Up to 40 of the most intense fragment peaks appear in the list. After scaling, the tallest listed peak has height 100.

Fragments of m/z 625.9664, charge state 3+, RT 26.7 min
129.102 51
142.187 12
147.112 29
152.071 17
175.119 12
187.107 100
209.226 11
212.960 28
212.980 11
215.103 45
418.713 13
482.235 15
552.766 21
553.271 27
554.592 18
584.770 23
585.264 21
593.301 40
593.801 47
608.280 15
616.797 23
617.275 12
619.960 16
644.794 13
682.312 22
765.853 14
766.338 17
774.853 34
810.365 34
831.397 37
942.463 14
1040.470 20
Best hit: DVIDKQHTEQEASYGR
ID confidence: 0.99
Modified residues: none
Formula: C78H122N24O30
Precursor mass error: +0.8 ppm
Explained intensity: 50%
Backbone bonds with an ion: 8 of 15
Source protein: Unconventional myosin-Id (MYO1D, Q17R14)
Location: 325-340
Precursor neutral mass: 1874.877 Da
Order taken from the database: D1-V2, D4-H7, T8-E9, S13-G15
Peak labels: 175.12 y1 | 187.11 a2 | 215.10 b2 | 418.71 b7++ | 482.24 y4 | 553.27 y5 | 619.96 precursor-H2O+++ | 682.31 y6 | 765.85 y13-H2O++ | 766.34 y13-NH3++ | 774.85 y13++ | 810.37 y7 | 831.40 y14++ | 1040.47 y9

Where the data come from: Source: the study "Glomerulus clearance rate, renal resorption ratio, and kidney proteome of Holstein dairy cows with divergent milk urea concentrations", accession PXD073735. Source organism: Bos taurus. Recorded for this sample: strain: German Holstein; material: kidney cortex and medulla; medium: total mixed ration, 15% crude protein. Protease: trypsin. Acquisition instrument: Q Exactive HF.